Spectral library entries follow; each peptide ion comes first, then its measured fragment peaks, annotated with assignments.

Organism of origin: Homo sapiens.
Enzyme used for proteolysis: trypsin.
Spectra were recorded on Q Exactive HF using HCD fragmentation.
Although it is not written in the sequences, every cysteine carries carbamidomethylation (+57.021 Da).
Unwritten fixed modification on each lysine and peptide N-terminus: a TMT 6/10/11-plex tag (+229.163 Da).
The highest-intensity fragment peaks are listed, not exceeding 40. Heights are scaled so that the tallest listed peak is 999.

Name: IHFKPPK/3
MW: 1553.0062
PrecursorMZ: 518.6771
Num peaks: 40
110.072 191 H immonium
173.150 46
176.160 47
186.153 61
188.160 71
208.254 45
208.275 45
229.167 39
230.170 999 cleaved tag
248.181 66
285.134 41
299.061 41
301.244 47
315.259 124 a1+
329.239 54
343.254 140 b1+
372.281 52
376.276 368 y1+
386.259 56
442.323 60
464.323 42 y4++
473.329 181 y2+
478.826 45
480.313 115 b2+
486.337 178
492.823 48 b4++
570.382 387 y3+
606.387 54 y6++
624.382 43
627.381 63 b3+
642.393 48 int HFK
644.407 46
698.433 51
698.935 63
700.439 75
709.456 47
817.548 39
827.513 49
828.514 82
1245.754 53
Conf.: 0.99

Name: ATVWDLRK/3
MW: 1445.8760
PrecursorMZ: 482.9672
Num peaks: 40
110.072 103
115.087 46
120.081 56
156.113 56
159.092 211 W immonium
175.119 83
186.153 48
188.160 57
230.170 999 cleaved tag
230.177 120
253.166 108
270.193 69 int LR
273.212 86 a1+
287.199 63
288.203 415
301.207 170 b1+
323.234 712 y3++
358.229 56
372.288 77
374.260 62 a2+
376.276 423 y1+
377.239 82
402.255 307 b2+
473.330 126 a3+
475.344 72
487.335 86
488.333 99
490.323 62
490.346 86
501.323 230 b3+
515.351 110 y2-NH3+
545.317 54
566.402 116
628.434 58 y3-NH3+
645.383 62
743.461 48 y4-NH3+
802.430 299 b5+
807.542 138
809.544 51
810.541 94
Conf.: 0.99